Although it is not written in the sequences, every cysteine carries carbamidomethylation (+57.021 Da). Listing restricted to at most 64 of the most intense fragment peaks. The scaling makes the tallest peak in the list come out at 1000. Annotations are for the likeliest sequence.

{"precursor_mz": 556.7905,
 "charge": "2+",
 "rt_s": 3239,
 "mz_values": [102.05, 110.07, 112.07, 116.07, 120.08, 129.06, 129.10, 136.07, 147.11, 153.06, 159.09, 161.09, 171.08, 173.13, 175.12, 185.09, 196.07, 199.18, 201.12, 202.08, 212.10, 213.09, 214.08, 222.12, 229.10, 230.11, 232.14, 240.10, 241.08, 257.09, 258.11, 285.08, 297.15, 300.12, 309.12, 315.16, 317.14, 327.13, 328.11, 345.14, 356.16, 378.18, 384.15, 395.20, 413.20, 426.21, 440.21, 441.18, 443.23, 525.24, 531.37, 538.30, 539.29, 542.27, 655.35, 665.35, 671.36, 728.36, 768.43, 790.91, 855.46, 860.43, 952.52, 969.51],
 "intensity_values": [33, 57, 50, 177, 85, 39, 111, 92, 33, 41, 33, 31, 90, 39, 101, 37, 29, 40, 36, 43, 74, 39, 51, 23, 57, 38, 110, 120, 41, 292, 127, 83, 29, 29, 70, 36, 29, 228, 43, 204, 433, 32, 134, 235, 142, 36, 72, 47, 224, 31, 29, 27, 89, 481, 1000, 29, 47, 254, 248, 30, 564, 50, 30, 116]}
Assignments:
a1	116.07
immonium F	120.08
immonium Y	136.07
int SI-CO	173.13
y1	175.12
int SI	201.12
int NS	202.08
a2	230.11
y2	232.14
b2-H2O	240.10
b2-NH3	241.08
b2	258.11
int NSI-H2O	297.15
int NSI	315.16
a3	317.14
b3-H2O	327.13
b3-NH3	328.11
b3	345.14
y3-NH3	378.18
y3	395.20
b4-H2O	440.21
y4-NH3	525.24
y4	542.27
y5	655.35
y6	768.43
y7	855.46
y8	969.51
Candidate: (ac)-TNSILFYGR
Confidence in the match: very strong, 99%
Formula: C51H77N13O15 | Error: +0.2 ppm

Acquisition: The sample material stems from Homo sapiens. Digest: trypsin. The spectra were recorded with HCD fragmentation.